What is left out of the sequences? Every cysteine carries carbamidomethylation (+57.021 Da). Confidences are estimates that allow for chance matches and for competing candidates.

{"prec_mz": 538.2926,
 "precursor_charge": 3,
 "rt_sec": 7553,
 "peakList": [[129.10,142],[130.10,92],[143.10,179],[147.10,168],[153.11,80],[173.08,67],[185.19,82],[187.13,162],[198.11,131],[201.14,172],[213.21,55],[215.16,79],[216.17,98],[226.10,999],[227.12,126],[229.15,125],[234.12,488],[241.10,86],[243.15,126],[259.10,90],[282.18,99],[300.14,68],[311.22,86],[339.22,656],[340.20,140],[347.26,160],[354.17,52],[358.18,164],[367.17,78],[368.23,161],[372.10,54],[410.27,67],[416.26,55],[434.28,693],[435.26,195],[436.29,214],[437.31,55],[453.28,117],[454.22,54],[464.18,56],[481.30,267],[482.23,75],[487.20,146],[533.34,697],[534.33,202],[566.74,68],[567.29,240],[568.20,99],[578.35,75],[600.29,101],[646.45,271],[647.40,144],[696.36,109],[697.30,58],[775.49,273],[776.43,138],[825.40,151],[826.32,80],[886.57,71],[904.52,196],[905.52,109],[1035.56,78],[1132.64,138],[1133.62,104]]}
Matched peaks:
147.10: y1 +K
234.12: y2 +S
347.26: y3 +L
434.28: y4 +S
533.34: y5 +V
646.45: y6 +L
775.49: y7 +E
904.52: y8 +E
1035.56: y9 +M
1132.64: y10 +P
567.29: y10(2+)
143.10: b2 +AA
368.23: b4 +PQ
481.30: b5 +L
578.35: b6 +P
129.10: y1-H2O
216.17: y2-H2O
416.26: y4-H2O
886.57: y8-H2O
464.18: b5-NH3
435.26: y4 13C
482.23: b5 13C
534.33: y5 13C
647.40: y6 13C
776.43: y7 13C
905.52: y8 13C
1133.62: y10 13C
Match: AAPQLPMEELVSLSK (confident)
Molecular formula: C71H121N17O23S
Theoretical neutral mass: 1611.8542 Da
Explained intensity: 51%
Bond coverage: 12 of 14
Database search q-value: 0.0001
From protein: Afamin (Afm, O89020)
Protein's organism: Mus musculus
Order not shown by the fragments: P3-Q4

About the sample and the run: Sample organism: Mus musculus. Cleaved with trypsin. Expect fragment mass errors of up to 0.5 m/z.